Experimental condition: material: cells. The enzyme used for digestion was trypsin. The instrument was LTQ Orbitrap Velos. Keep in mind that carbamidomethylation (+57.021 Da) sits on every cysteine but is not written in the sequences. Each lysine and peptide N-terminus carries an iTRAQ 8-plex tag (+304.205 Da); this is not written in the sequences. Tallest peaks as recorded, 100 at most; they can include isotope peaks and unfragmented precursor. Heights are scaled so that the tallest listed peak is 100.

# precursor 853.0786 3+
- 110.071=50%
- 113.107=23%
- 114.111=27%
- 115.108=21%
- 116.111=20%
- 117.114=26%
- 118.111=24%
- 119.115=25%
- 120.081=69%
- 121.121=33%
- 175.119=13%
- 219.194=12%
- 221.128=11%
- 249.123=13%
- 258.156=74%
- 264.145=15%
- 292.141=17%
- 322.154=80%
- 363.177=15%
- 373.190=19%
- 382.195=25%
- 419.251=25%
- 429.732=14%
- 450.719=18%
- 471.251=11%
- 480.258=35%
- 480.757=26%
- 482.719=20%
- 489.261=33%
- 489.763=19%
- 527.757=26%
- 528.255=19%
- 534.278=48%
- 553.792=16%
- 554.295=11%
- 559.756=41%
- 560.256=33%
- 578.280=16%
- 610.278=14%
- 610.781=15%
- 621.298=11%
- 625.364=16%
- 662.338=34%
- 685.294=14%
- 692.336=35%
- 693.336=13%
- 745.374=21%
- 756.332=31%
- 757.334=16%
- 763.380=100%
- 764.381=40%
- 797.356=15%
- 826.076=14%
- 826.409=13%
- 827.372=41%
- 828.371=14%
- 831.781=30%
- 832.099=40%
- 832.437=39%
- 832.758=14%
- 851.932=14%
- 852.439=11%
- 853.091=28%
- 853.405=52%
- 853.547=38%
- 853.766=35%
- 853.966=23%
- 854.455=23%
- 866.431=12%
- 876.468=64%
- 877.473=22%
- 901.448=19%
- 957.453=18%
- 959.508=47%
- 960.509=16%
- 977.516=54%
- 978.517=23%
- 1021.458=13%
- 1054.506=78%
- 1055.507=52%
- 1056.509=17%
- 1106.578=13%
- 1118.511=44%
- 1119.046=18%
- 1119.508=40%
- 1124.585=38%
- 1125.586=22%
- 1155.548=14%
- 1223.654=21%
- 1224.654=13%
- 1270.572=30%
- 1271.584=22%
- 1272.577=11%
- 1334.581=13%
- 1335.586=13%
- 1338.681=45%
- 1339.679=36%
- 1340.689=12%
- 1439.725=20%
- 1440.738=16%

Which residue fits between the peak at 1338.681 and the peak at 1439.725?
The residue mass of threonine (T) is 101.048, which matches the gap of 101.044.

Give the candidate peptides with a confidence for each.
1. NDQTITFVDTPGHAAFTDM(ox)R | 99%

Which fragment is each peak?
- H immonium, 110.071
- reporter ion, 113.107
- reporter ion, 114.111
- reporter ion, 115.108
- reporter ion, 116.111
- reporter ion, 117.114
- reporter ion, 118.111
- reporter ion, 119.115
- reporter ion, 121.121
- y1, 175.119
- int(TF-CO), 221.128
- int(TF), 249.123
- y2-CH4SO, 258.156
- int(PGH), 292.141
- y2, 322.154
- int(PGHA), 363.177
- b1, 419.251
- y8-CH4SO^2, 450.719
- y8^2, 482.719
- y10-CH4SO^2, 527.757
- y10-CH4SO^2 isotope, 528.255
- b2, 534.278
- y10^2, 559.756
- y10^2 isotope, 560.256
- y11-CH4SO^2, 578.280
- y11^2, 610.278
- y11^2 isotope, 610.781
- y5-CH4SO, 621.298
- b3, 662.338
- y5, 685.294
- y6-CH4SO, 692.336
- y6-CH4SO isotope, 693.336
- b4-H2O, 745.374
- y6, 756.332
- y6 isotope, 757.334
- b4, 763.380
- b4 isotope, 764.381
- y7, 827.372
- y7 isotope, 828.371
- b5, 876.468
- b5 isotope, 877.473
- b14^2, 901.448
- y9-CH4SO, 957.453
- b6-H2O, 959.508
- b6-H2O isotope, 960.509
- b6, 977.516
- b6 isotope, 978.517
- y9, 1021.458
- y10-CH4SO, 1054.506
- y10-CH4SO isotope, 1055.507
- y10-CH4SO 2nd isotope, 1056.509
- b7-H2O, 1106.578
- y10, 1118.511
- y10 isotope, 1119.508
- b7, 1124.585
- b7 isotope, 1125.586
- y11-CH4SO, 1155.548
- b8, 1223.654
- b8 isotope, 1224.654
- y12-CH4SO, 1270.572
- y12-CH4SO isotope, 1271.584
- y12-CH4SO 2nd isotope, 1272.577
- y12, 1334.581
- y12 isotope, 1335.586
- b9, 1338.681
- b9 isotope, 1339.679
- b9 2nd isotope, 1340.689
- b10, 1439.725
- b10 isotope, 1440.738

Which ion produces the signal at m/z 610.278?
The identity of the m/z 610.278 peak is y11^2: the last 11 residues (TPGHAAFTDMR), charge 2+.

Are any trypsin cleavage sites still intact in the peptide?
Zero.

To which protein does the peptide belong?
Translation initiation factor IF-2, chloroplastic (PTTT1_LOCUS47509, A0A8J9XBY4), residues 70 to 89.

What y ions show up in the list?
y1, y2, y5, y6, y7, y8, y9, y10, y11 and y12.